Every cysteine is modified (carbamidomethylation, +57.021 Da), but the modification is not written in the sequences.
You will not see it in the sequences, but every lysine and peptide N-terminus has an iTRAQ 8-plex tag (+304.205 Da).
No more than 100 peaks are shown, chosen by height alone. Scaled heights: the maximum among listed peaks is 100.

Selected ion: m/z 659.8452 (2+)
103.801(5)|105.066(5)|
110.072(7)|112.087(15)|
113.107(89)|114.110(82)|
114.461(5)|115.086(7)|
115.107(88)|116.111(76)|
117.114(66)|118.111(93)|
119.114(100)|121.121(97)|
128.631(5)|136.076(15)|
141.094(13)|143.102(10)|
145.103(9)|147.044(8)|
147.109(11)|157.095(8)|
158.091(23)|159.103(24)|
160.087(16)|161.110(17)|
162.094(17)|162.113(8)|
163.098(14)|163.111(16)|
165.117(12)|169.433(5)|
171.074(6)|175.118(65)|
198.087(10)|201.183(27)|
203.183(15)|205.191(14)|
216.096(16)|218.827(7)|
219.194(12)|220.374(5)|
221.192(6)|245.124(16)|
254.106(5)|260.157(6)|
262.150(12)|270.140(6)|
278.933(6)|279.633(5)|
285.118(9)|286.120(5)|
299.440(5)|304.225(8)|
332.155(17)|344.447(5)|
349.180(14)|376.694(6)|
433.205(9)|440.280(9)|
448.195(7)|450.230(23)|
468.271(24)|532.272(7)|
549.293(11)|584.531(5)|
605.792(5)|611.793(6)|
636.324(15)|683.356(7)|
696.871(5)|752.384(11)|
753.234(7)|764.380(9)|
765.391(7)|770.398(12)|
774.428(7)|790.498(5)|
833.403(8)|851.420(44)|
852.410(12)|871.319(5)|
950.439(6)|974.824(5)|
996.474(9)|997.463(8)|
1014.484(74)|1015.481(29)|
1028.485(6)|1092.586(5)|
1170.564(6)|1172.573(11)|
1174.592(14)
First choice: YSQSVTSSR [99%]
Error: -5.5 ppm; Intensity explained: 63%; Backbone bonds with an ion: 8 of 8; Observed mass: 1317.676 Da; Residues whose order the peaks leave open: none
Peak identities:
- Imm-R-NH3, 112.087
- reporter, 113.107
- reporter, 114.110
- reporter, 115.107
- reporter, 116.111
- reporter, 117.114
- reporter, 118.111
- reporter, 119.114
- reporter, 121.121
- Imm-Y, 136.076
- y1-NH3, 158.091
- y1, 175.118
- y2-NH3, 245.124
- y2, 262.150
- y3-NH3, 332.155
- y3, 349.180
- y4-NH3, 433.205
- a1, 440.280
- y4, 450.230
- b1, 468.271
- y5-NH3, 532.272
- y5, 549.293
- y6, 636.324
- b3, 683.356
- b4-H2O, 752.384
- y7, 764.380
- y7 iso1, 765.391
- b4, 770.398
- y8-H2O, 833.403
- y8, 851.420
- y8 iso1, 852.410

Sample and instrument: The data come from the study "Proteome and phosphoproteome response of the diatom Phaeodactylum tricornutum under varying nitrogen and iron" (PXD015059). Sample source (organism): Phaeodactylum tricornutum. MS instrument: LTQ Orbitrap Velos.